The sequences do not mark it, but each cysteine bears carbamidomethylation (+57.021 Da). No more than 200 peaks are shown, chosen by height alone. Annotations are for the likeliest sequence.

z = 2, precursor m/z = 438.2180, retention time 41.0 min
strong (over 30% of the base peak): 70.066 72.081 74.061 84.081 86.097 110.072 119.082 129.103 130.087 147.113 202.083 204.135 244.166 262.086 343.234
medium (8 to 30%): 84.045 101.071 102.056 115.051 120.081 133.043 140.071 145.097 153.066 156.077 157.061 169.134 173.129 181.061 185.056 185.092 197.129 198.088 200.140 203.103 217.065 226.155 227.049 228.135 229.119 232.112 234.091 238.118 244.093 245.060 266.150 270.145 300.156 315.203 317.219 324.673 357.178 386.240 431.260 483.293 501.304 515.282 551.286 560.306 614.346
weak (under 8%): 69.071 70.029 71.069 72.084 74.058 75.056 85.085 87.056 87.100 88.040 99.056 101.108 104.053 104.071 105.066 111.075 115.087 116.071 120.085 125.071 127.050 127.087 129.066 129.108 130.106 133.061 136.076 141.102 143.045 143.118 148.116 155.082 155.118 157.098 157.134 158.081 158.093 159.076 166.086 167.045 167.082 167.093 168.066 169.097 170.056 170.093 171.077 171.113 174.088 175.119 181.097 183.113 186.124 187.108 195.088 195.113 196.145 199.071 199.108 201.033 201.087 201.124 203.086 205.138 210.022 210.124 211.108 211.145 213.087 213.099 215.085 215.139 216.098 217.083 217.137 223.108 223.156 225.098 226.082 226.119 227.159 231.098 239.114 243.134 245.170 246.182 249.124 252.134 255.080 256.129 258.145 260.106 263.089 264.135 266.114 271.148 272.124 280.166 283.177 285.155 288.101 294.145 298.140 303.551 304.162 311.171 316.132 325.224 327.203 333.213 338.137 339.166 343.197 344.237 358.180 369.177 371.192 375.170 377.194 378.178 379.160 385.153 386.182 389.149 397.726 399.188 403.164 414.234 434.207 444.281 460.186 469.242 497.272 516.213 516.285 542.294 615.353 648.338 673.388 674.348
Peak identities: {"147.113": "y1", "244.166": "y2", "315.203": "y3", "386.240": "y4", "515.282": "y5", "258.145": "y5++", "614.346": "y6", "262.086": "b2", "129.103": "y1-H2O", "130.087": "y1-NH3", "226.155": "y2-H2O", "497.272": "y5-H2O", "74.061": "a1", "234.091": "a2", "272.124": "internal-EAA", "300.156": "internal-VEA", "369.177": "internal-EAAP", "371.192": "internal-VEAA", "389.149": "internal-CVE", "460.186": "internal-CVEA", "70.066": "Imm-P", "72.081": "Imm-V", "84.045": "Imm-E-H2O", "84.081": "Imm-K-NH3", "101.108": "Imm-K", "102.056": "Imm-E", "133.043": "Imm-C(cam)", "71.069": "Imm-P isotope", "85.085": "Imm-K-NH3 isotope", "130.106": "y1-H2O isotope", "148.116": "y1 isotope", "227.159": "y2-H2O isotope", "245.170": "y2 isotope", "263.089": "b2 isotope", "516.285": "y5 isotope", "615.353": "y6 isotope"}
Proposed sequence: TCVEAAPK
Conf.: 0.99
Chemical formula: C36H62N10O13S
Calculated monoisotopic mass: 874.4219 Da
Explained intensity: 38%
Backbone bonds with an ion: 6 of 7
Taxon: Staphylococcus aureus
Termini: one end was not made by the enzyme
Order not fixed by the main ion series: T1-C2

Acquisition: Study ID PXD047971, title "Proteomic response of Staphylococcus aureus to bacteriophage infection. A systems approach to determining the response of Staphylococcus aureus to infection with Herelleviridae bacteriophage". The material is from Staphylococcus aureus. Recorded for this sample: strain: SA191REV (sequence type 239); material: cells; medium: LB. Proteins were proteolysed with trypsin. Note that the instrument was Q Exactive HF.